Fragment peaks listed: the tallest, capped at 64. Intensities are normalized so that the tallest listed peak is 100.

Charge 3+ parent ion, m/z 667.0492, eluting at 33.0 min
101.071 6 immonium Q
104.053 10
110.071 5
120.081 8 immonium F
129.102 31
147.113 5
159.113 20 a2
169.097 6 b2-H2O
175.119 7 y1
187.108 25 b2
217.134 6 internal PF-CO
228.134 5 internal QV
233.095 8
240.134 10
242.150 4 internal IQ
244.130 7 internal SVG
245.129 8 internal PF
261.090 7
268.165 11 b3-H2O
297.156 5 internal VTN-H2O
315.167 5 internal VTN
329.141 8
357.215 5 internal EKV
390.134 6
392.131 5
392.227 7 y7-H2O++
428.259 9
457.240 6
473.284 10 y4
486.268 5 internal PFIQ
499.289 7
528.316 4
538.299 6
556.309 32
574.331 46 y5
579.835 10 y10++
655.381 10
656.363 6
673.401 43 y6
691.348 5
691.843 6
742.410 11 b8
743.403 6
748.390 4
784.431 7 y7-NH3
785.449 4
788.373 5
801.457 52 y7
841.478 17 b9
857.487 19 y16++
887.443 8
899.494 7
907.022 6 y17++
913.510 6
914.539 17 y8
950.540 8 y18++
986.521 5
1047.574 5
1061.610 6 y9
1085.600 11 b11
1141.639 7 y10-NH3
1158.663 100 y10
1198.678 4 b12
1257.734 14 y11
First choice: VSVGAAEKVPFIQVTNLAR
Probability correct: 0.99
PTMs: none
Elemental formula: C90H151N25O26
Matched intensity: 69%
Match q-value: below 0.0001
Order not fixed by the main ion series: G4-K8, N16-A18

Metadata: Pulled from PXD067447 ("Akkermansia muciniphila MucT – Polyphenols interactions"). Taxon: Akkermansia muciniphila ATCC BAA-835. Recorded for this sample: strain: MucT (ATCC BAA-835); material: cells; medium: basal medium; treatment: vehicle control; time: 21 h. Digested with trypsin. MS2 spectra: HCD, acquired on Orbitrap Exploris 480.